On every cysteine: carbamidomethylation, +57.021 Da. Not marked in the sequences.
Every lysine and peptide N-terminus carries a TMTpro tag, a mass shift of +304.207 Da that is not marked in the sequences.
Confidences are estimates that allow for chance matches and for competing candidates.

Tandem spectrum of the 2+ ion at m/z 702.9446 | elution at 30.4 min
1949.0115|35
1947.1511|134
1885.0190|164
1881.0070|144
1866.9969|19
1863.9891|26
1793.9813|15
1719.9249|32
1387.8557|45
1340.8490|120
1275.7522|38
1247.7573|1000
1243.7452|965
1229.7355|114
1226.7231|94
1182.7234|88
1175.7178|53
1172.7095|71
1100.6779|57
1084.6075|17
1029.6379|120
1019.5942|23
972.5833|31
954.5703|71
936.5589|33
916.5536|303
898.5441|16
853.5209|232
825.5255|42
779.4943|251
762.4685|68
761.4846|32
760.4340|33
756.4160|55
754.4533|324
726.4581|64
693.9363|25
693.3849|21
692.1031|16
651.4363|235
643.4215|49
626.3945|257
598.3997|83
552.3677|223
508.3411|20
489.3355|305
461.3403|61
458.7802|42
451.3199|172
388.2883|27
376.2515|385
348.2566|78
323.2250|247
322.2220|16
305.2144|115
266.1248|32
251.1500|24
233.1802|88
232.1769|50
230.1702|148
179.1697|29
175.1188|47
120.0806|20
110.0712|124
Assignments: y1 +K at 451.32 | y2 +T at 552.37 | y5 +NLH at 916.55 | y5^2 at 458.78 | y6 +L at 1029.64 | b1 +A at 376.25 | b2 +L at 489.34 | b5 +NLH at 853.52 | b6 +T at 954.57 | y5-H2O at 898.54 | b6-H2O at 936.56 | a1 at 348.26 | a2 at 461.34 | a5 at 825.53 | precursor-H2O^2 at 693.94 | Imm-H at 110.07 | cleaved tag at 305.21
Top hit: ALNLHTK 0.70
Observed mass: 1403.875 Da

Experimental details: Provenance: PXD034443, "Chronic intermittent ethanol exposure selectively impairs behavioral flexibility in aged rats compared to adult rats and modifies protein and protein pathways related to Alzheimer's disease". Sample: Rattus norvegicus. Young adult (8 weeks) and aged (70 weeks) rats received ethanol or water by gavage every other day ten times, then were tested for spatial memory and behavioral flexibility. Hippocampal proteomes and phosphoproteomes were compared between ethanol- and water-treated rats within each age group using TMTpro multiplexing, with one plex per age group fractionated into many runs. Proteolytic enzyme: trypsin. Instrument = Q Exactive HF.